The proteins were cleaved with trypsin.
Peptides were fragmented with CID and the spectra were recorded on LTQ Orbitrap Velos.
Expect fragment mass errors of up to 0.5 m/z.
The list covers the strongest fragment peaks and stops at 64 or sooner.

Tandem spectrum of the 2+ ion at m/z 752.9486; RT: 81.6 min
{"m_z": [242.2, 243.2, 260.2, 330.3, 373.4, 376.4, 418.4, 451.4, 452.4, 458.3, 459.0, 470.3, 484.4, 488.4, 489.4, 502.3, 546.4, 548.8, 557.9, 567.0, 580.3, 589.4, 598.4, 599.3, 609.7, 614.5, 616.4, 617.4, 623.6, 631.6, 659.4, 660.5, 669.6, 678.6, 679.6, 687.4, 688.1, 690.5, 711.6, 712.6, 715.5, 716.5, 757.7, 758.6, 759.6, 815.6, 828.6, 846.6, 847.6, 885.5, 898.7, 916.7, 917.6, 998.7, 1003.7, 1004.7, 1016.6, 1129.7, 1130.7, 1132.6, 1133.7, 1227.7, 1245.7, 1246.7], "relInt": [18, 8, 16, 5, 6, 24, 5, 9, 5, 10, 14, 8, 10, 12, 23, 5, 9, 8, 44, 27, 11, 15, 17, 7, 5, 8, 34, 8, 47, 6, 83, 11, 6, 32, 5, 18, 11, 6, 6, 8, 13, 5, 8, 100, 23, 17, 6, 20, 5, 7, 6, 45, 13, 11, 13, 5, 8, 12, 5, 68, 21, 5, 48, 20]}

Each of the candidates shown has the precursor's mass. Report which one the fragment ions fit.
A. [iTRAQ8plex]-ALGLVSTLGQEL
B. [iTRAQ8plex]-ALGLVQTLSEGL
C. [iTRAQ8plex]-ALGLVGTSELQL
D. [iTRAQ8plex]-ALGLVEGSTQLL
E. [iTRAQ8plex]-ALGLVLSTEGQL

C, namely [iTRAQ8plex]-ALGLVGTSELQL.

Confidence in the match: secure, 99%
Assignments: 242.2: y2-H2O, 260.2: y2, 373.4: y3, 376.4: b1, 484.4: y4-H2O, 489.4: b2, 502.3: y4, 546.4: b3, 589.4: y5, 631.6: a4, 659.4: b4, 660.5: b4 isotope, 690.5: y6, 758.6: b5, 759.6: b5 isotope, 815.6: b6, 828.6: y8-H2O, 846.6: y8, 847.6: y8 isotope, 898.7: b7-H2O, 916.7: b7, 917.6: b7 isotope, 998.7: y10-H2O, 1003.7: b8, 1004.7: b8 isotope, 1016.6: y10, 1129.7: y11, 1130.7: y11 isotope, 1132.6: b9, 1133.7: b9 isotope, 1227.7: b10-H2O, 1245.7: b10, 1246.7: b10 isotope